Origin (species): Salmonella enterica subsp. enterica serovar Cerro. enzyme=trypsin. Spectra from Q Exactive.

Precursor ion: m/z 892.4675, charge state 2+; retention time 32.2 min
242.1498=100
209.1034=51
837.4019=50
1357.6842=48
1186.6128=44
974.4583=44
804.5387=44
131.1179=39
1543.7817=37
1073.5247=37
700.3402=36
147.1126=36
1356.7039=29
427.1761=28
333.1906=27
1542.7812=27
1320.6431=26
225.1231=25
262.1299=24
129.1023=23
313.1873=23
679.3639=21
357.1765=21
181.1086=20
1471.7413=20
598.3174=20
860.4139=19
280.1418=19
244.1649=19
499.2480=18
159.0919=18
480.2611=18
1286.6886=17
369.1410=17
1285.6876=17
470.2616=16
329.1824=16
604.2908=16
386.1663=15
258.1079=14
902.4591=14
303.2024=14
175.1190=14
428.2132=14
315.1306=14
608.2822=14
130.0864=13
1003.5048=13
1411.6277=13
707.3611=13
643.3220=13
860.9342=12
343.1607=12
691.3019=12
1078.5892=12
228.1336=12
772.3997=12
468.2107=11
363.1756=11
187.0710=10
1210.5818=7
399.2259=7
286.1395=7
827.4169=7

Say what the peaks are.
147.1126,y1
333.1906,y2
480.2611,y3
643.3220,y4
700.3402,y5
837.4019,y6
974.4583,y7
1073.5247,y8
1186.6128,y9
1285.6876,y10
1356.7039,y11
1471.7413,y12
1542.7812,y13
242.1498,b2
313.1873,b3
428.2132,b4
499.2480,b5
598.3174,b6
129.1023,y1-H2O
130.0864,y1-NH3
827.4169,y14-NH3^2
225.1231,b2-NH3
187.0710,internal-AD
258.1079,internal-ADA
286.1395,internal-DAV
315.1306,internal-QAD
357.1765,internal-ADAV
386.1663,internal-QADA
399.2259,internal-DAVI
159.0919,imm(W)
1286.6886,y10 iso1
1543.7817,y13 iso1

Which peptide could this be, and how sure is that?
LQADAVIVHHGYFWK - 0.99

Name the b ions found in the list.
b2, b3, b4, b5 and b6.